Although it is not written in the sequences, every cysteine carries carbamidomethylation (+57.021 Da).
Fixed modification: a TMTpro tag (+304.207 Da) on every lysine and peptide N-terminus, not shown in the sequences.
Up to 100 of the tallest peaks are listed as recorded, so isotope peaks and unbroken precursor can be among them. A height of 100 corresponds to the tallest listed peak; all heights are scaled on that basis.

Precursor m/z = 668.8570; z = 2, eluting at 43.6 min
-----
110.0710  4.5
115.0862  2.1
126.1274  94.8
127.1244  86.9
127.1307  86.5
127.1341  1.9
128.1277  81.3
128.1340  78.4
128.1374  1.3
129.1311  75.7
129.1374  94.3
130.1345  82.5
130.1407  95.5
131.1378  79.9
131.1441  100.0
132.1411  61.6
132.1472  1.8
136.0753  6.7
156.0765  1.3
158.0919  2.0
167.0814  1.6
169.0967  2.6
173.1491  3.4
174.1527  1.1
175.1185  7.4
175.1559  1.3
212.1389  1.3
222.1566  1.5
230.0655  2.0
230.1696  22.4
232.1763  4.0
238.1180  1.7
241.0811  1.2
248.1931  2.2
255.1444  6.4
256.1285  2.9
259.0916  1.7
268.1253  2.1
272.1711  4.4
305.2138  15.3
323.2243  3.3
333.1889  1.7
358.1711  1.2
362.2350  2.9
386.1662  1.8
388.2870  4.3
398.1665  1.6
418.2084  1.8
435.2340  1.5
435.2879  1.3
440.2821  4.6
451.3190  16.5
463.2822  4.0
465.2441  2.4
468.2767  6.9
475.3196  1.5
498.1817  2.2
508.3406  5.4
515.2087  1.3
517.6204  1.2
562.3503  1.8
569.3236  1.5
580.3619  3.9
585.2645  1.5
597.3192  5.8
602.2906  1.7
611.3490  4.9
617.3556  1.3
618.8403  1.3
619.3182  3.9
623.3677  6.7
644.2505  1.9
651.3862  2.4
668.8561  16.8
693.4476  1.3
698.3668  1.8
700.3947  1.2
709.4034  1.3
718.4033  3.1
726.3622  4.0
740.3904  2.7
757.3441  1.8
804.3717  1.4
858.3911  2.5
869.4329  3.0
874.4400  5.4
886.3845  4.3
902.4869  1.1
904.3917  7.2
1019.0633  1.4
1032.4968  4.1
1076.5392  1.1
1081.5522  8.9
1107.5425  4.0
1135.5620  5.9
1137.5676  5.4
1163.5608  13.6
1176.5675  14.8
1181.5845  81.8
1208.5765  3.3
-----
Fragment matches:
175.1185 → y1 +R
272.1711 → y2 +P
435.2340 → y3 +Y
619.3182 → y5 +PS
874.4400 → y8 +PGT
362.2350 → b1 +G
463.2822 → b2 +T
617.3556 → b4 +PG
718.4033 → b5 +T
902.4869 → b7 +PS
158.0919 → y1-NH3
255.1444 → y2-NH3
418.2084 → y3-NH3
602.2906 → y5-NH3
700.3947 → b5-H2O
435.2879 → a2
668.8561 → parent++
136.0753 → imm(Y)
305.2138 → whole tag
126.1274 → tag reporter
127.1244 → tag reporter
127.1307 → tag reporter
127.1341 → tag reporter
128.1277 → tag reporter
128.1340 → tag reporter
128.1374 → tag reporter
129.1311 → tag reporter
129.1374 → tag reporter
130.1345 → tag reporter
130.1407 → tag reporter
131.1378 → tag reporter
131.1441 → tag reporter
132.1411 → tag reporter
132.1472 → tag reporter
Sequence: GTPGTPSYPR, 80%
Observed mass: 1335.699 Da

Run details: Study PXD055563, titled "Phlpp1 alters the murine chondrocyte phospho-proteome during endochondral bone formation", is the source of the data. The sample was obtained from Mus musculus. Sample details: material: chondrocytes; extract: total protein (unenriched); fraction: 10. Enzyme: trypsin. Data acquired on Orbitrap Fusion Lumos.